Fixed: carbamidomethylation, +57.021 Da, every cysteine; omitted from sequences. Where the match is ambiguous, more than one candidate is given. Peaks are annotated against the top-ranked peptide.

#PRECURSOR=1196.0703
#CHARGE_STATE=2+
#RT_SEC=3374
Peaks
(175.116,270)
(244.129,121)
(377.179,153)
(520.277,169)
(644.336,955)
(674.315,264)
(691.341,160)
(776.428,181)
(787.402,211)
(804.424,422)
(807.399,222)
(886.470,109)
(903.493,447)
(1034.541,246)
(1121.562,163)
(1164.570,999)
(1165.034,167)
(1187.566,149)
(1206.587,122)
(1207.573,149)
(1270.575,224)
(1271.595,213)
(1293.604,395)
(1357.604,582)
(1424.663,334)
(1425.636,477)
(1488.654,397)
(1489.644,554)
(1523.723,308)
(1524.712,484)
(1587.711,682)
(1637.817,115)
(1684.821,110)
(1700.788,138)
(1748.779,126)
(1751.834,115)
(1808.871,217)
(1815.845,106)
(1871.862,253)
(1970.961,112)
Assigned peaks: 175.116 (y1 +R), 377.179 (y3 +SD), 644.336 (y6 +PGL), 807.399 (y7 +Y), 1270.575 (y12), 1357.604 (y13 +S), 1488.654 (y14 +M), 1587.711 (y15 +V), 1700.788 (y16 +I), 1871.862 (y18 +GN), 244.129 (b2 +KD), 520.277 (b4 +LY), 691.341 (b6 +GN), 804.424 (b7 +I), 903.493 (b8 +V), 1034.541 (b9 +M), 1121.562 (b10 +S), 1293.604 (y13-CH4SO), 1523.723 (y15-CH4SO), 674.315 (b6-NH3), 787.402 (b7-NH3), 886.470 (b8-NH3), 776.428 (a7), 1187.566 (p-NH3^2), 1489.644 (y14 13C)
Matches: {"KDLYGNIVMSGGTTM(+15.99)YPGLSDR": "almost certain, 99%"}
Modified residues: oxidation on M15 | Precursor mass error: +0.6 ppm | Bond coverage: 11 of 21 | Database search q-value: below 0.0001 | Residues the ladder does not order: K1-D2, L3-Y4, G5-N6, G11-M15, P17-L19, S20-D21

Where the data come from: Organism of origin: Sordaria macrospora. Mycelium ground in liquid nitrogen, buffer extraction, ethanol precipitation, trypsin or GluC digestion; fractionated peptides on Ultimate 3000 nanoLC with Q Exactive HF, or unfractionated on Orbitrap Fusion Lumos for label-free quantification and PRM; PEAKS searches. Conditions of this sample: strain: R19027 (wild type); genotype: wild type; genome: PRJNA391581; material: mycelium; time: 7 days; medium: BMM liquid medium; method: trypsin digestion, pH 8. Protease: trypsin.